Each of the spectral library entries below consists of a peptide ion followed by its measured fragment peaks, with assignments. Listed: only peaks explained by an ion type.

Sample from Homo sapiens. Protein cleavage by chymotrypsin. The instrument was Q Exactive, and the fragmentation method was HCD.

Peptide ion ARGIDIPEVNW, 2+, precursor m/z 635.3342
159.091 44 (immonium W)
183.149 12 (internal IP-CO)
199.108 6 (internal PE-CO)
205.097 35 (y(1))
211.144 12 (internal IP)
214.118 11 (internal VN)
227.102 27 (internal PE)
302.113 36 (y(2)-NH3)
319.140 36 (y(2))
362.211 7 (b(7)++)
440.211 11 (internal PEVN)
513.278 73 (b(5))
626.362 76 (b(6))
626.818 32 (precursor-NH3++)
644.300 19 (y(5))
824.463 10 (a(8))
852.456 100 (b(8))
923.531 19 (a(9))
951.523 44 (b(9))
1065.569 44 (b(10))
Confidence: confident, 99%